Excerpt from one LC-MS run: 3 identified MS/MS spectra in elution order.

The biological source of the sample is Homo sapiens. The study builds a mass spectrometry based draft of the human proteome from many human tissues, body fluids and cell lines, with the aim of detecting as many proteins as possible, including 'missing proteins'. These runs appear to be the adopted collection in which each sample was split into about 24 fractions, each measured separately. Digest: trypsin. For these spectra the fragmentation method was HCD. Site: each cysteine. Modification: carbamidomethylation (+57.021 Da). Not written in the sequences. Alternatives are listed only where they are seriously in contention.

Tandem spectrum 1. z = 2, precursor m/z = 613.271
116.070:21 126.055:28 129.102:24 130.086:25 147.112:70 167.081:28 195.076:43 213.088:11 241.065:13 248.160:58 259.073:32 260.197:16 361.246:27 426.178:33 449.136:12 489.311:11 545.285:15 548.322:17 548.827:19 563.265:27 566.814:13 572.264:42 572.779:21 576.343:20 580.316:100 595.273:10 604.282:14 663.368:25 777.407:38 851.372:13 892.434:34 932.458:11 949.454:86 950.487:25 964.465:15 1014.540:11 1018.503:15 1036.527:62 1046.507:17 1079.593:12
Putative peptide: [Acetyl]-M[Oxidation]SGDNSSQLTK
Match confidence: 99%
Protein match: CAP-Gly domain-containing linker protein 1 (CLIP1, P30622)
Peak assignments:
147.11 y1
248.16 y2
361.25 y3
489.31 y4
576.34 y5
663.37 y6
777.41 y7
892.43 y8
949.45 y9
449.14 b4
129.10 y1-18
130.09 y1-17
213.09 b2-64
259.07 b2-18

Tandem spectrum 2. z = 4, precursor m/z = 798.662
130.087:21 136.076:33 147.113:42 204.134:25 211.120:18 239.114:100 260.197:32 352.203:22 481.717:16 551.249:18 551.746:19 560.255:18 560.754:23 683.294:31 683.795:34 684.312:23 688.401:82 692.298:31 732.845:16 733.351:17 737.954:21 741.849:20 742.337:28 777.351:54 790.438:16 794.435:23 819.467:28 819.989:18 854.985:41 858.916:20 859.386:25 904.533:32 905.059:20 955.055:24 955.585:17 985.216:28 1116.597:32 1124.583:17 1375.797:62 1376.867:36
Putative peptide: THIQDNHDGTYTVAYVPDVTGRYTILIK selected as M+1
Match confidence: 90%
Protein match: Filamin-A (FLNA, P21333)
Peak assignments:
147.11 y1
260.20 y2
1375.80 y12
688.40 y12^2
819.47 y14^2
854.99 y15^2
955.06 y17^2
239.11 b2
352.20 b3
692.30 b12^2
777.35 b14^2
130.09 y1-17
683.29 b12-18^2
683.80 b12-17^2
211.12 a2
136.08 imm. Y

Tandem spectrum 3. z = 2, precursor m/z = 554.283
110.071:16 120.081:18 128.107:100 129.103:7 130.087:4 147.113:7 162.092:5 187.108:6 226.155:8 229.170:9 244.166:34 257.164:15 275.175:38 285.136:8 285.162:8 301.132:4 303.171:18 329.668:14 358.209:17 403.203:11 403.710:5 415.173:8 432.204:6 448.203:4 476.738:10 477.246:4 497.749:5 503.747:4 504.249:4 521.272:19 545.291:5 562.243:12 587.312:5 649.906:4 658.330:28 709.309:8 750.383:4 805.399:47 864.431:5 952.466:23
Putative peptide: [Acetyl]-LFFHYNPK
Match confidence: 99%
Protein match: Insulin receptor (INSR, P06213)
Peak assignments:
147.11 y1
244.17 y2
358.21 y3
521.27 y4
658.33 y5
329.67 y5^2
805.40 y6
403.20 y6^2
952.47 y7
476.74 y7^2
303.17 b2
129.10 y1-18
130.09 y1-17
226.16 y2-18
504.25 y4-17
285.16 b2-18
128.11 a1
275.18 a2
285.14 internal-FH
301.13 internal-HY
415.17 internal-HYN
432.20 internal-FFH
562.24 internal-FHYN
110.07 imm. H
120.08 imm. F